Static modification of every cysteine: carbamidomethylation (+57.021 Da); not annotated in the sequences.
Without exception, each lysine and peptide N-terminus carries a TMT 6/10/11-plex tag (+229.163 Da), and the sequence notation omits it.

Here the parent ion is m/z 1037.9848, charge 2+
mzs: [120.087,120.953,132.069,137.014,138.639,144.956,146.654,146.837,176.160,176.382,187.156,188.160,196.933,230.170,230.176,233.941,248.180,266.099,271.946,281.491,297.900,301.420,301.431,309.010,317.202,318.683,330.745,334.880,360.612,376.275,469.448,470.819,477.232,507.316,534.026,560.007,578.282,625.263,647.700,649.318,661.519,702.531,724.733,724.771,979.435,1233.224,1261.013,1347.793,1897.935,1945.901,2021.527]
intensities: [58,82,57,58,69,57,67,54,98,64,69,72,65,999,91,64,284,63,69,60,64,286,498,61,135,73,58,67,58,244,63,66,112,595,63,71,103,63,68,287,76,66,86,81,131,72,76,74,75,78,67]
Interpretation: SCTAQSDQGAMSDMK
ID confidence: 99%
Elemental formula: C76[13C]8H141N21[15N]2O31S3; Calculated monoisotopic mass: 2073.9535 Da; Bond coverage: 7 of 14; Source protein: Reversion-inducing cysteine-rich protein with Kazal motifs (Reck, Q9Z0J1); Organism: Mus musculus; Measured neutral mass: 2073.955 Da; Order taken from the database: Q5-D7, Q8-D13
Fragment ions: 230.170 [whole tag] | 507.316 [y_2] | 649.318 [b_4] | 376.275 [y_1] | 317.202 [b_1] | 979.435 [b_7] | 477.232 [b_2] | 578.282 [b_3]

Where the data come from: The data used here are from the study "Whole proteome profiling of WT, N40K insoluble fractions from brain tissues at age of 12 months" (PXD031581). The sample was prepared from Mus musculus. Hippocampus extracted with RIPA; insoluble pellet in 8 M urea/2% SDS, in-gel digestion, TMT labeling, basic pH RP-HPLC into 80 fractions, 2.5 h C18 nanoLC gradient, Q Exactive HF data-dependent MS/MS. Sample details: run type: fraction series; material: hippocampus; time: 12 months of age; extract: RIPA-insoluble fraction (8 M urea, 2% SDS); tmt mix: wild type and N40K transgenic; fraction: 30. Enzyme: trypsin. Tandem mass spectra were obtained on Q Exactive HF by means of HCD fragmentation.